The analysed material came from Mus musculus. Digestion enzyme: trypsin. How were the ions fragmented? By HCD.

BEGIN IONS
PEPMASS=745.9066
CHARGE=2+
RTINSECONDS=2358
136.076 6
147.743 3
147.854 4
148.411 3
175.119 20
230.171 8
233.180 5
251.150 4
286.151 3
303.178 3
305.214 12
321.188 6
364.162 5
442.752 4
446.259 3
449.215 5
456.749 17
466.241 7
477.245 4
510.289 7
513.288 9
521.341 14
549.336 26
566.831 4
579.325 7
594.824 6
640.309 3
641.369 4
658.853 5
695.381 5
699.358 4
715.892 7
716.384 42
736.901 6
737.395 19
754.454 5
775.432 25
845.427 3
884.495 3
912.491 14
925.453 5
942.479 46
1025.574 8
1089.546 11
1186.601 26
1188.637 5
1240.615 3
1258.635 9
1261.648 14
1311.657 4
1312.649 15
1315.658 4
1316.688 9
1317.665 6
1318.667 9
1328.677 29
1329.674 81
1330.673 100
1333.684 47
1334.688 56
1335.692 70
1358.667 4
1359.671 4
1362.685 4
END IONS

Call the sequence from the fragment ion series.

Precursor: m/z 745.9066; charge: 2+; neutral mass: 1489.799 Da.

From the C-terminus, the y series, with water plus one proton (19.018) as its origin:
y1 175.119: +156.101 = R
y2 303.178: +128.059 = Q
y3 466.241: +163.063 = Y
y4 579.325: +113.084 = L/I
y5 716.384: +137.059 = H
y6 845.427: +129.043 = E
y7 942.479: +97.052 = P
y8 1089.546: +147.067 = F
Gap from the last y ion to MH+: 401.26 = P with the terminal +304.21

b ions, from the N-terminus, starting at a proton (1.007):
b2 549.336: +548.329 = tentatively F + P, or L/I + M, after taking off the terminal +304.21, order unknown
b4 775.432: +226.096 = tentatively E + P, order unknown
b5 912.491: +137.059 = H
b6 1025.574: +113.083 = L/I
b7 1188.637: +163.063 = Y
b8 1316.688: +128.051 = Q
From the final b ion to the whole peptide (MH+ minus water): 156.11 = R

The sequence assigned to this spectrum is [+304.2071]-PFPEHLYQR, and its computed mass is 1489.800 Da. Telling L from I takes more than these masses.

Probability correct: 0.99
Ions assigned: y7 = 942.479; y5 = 716.384; b2 = 549.336; b4 = 775.432; y1 = 175.119; precursor-NH3++ = 737.395; b5++ = 456.749; a2 = 521.341; b5 = 912.491; cleaved tag = 305.214; y8 = 1089.546; b8 = 1316.688; b6++ = 513.288; b6 = 1025.574; y3 = 466.241; y4 = 579.325; Y immonium = 136.076; precursor-H2O++ = 736.901; b7++ = 594.824; b7 = 1188.637; internal PEH = 364.162; y7-NH3 = 925.453; b8++ = 658.853; y3-NH3 = 449.215; internal PEHL = 477.245; y5-NH3 = 699.358; internal PEHLY = 640.309; y2 = 303.178; y6 = 845.427; a5 = 884.495; y2-NH3 = 286.151